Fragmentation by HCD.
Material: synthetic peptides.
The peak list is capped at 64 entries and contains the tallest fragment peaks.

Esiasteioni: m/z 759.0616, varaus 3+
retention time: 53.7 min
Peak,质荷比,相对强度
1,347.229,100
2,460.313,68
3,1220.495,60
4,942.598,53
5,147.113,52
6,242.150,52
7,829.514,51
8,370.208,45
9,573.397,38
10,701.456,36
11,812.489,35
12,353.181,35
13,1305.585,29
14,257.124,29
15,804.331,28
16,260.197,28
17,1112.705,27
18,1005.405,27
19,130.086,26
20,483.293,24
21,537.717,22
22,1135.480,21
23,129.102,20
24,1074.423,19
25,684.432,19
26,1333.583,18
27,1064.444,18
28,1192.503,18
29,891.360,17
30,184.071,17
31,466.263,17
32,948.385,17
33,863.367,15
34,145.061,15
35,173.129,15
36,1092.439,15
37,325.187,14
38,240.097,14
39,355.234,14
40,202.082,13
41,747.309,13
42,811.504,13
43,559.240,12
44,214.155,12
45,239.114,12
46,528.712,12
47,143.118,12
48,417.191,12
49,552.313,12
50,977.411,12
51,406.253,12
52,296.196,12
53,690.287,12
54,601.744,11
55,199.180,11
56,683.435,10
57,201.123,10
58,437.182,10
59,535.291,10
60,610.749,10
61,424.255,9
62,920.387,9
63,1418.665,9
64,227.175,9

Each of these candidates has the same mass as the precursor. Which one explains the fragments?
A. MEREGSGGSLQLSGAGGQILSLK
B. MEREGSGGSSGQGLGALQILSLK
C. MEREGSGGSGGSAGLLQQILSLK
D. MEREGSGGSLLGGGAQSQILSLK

C: MEREGSGGSGGSAGLLQQILSLK. Matched fragment ions of the b and y series: 11 for A, 16 for B, 20 for C and 11 for D.

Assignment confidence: 0.99
Labelled peaks: y1-H2O 129.102, y1-NH3 130.086, internal-GS 145.061, y1 147.113, internal-LS-CO 173.129, internal-GSG-H2O 184.071, internal-LL-CO 199.180, internal-LS 201.123, internal-GSG 202.082, internal-LQ-CO 214.155, internal-LL 227.175, internal-LQ 242.150, internal-QQ 257.124, y2 260.197, y3 347.229, internal-LLQ 355.234, internal-LQQ 370.208, y7-H2O++ 406.253, b3 417.191, b9-H2O++ 437.182, y4 460.313, internal-LLQQ 483.293, b12-H2O++ 537.717, y5 573.397, b14-H2O++ 601.744, b14++ 610.749, y6-NH3 684.432, b6 690.287, y6 701.456, b7 747.309, b8 804.331, y7-H2O 811.504, y7-NH3 812.489, y7 829.514, a9 863.367, b9 891.360, a10 920.387, y8 942.598, b10 948.385, a11 977.411, b11 1005.405, a12 1064.444, b12-H2O 1074.423, b12 1092.439, y10 1112.705, a14 1192.503, b14 1220.495, a15 1305.585, b15 1333.583